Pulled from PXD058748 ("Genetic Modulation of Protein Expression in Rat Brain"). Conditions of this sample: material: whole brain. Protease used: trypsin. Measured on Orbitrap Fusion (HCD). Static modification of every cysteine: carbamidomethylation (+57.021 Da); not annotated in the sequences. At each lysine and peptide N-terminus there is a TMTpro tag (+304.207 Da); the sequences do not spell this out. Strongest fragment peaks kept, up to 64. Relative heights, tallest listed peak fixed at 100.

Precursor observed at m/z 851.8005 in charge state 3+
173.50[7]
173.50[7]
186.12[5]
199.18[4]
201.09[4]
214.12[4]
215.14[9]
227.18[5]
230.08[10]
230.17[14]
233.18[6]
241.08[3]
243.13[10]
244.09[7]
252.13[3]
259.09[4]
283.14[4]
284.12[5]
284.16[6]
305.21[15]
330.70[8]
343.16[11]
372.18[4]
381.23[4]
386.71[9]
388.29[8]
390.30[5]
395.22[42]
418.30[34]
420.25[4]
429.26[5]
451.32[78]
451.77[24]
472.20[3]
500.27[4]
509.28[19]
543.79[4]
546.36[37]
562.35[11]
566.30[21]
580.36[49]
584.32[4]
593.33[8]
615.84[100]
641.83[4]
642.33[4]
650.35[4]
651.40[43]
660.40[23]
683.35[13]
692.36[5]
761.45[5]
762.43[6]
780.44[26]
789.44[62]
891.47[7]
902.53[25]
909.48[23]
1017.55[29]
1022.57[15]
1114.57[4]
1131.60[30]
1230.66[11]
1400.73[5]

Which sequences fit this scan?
{"LQNELDNVSTLLEEAEK": "secure"}

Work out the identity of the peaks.
y1 = 451.32, y2 = 580.36, y3 = 651.40, y4 = 780.44, y5 = 909.48, y6 = 1022.57, b1 = 418.30, b2 = 546.36, b3 = 660.40, b4 = 789.44, b5 = 902.53, b6 = 1017.55, b7 = 1131.60, b8 = 1230.66, y2-H2O = 562.35, y4-H2O = 762.43, y5-H2O = 891.47, b7-NH3 = 1114.57, b10-H2O = 1400.73, a1 = 390.30, a4 = 761.45, internal-NV-CO = 186.12, internal-LL-CO = 199.18, internal-EA = 201.09, internal-NV = 214.12, internal-TL = 215.14, internal-LL = 227.18, internal-DN = 230.08, internal-EE-H2O = 241.08, internal-EL = 243.13, internal-NE = 244.09, internal-EE = 259.09, internal-LDN = 343.16, internal-LEE = 372.18, internal-NELD = 472.20, whole tag = 305.21

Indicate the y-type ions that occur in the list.
y1, y2, y3, y4, y5 and y6.